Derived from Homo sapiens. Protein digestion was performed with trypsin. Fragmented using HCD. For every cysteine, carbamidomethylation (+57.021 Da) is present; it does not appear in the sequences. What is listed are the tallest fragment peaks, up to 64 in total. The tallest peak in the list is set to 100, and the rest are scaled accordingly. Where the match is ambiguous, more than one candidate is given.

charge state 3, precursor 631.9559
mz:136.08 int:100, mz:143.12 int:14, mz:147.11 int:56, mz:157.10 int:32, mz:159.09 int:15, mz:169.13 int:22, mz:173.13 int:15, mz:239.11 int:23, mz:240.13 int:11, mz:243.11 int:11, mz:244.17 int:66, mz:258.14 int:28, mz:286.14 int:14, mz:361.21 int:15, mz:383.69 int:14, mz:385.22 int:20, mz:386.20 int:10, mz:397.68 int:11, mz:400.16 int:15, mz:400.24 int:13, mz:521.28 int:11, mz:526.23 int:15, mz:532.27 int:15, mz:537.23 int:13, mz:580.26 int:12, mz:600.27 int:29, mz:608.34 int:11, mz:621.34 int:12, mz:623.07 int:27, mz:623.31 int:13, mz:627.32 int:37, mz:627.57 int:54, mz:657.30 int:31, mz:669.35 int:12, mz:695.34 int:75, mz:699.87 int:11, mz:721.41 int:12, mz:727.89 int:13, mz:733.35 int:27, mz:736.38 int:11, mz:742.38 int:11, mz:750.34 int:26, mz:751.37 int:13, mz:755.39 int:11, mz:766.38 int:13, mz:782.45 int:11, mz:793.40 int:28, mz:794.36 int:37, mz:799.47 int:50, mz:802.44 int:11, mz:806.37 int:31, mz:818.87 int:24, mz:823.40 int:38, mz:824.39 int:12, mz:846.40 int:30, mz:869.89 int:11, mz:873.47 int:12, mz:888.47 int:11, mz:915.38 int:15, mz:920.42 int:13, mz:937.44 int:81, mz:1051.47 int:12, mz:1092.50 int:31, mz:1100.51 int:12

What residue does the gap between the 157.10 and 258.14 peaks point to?
The two peaks differ by 101.04; this matches threonine (T), residue mass 101.05.

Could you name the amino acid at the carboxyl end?
Lysine, K.

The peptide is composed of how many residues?
A total of 14 residues.

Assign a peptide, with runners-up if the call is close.
1. (+43.01)-LTHFDHYNQYEQQK (very high, 99%)

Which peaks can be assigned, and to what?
{"136.08": "immonium Y", "147.11": "y1", "157.10": "b1", "239.11": "TH internal", "240.13": "b2-H2O", "243.11": "NQ internal", "258.14": "b2", "386.20": "y3-NH3", "397.68": "b6²⁺", "400.16": "HFD internal", "532.27": "y4", "600.27": "b9²⁺", "657.30": "b5", "695.34": "y5", "750.34": "y11²⁺", "794.36": "b6", "806.37": "y6-NH3", "818.87": "y12²⁺", "823.40": "y6", "920.42": "y7-NH3", "937.44": "y7", "1100.51": "y8"}

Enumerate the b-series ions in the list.
b1, b2, b5, b6 and b9.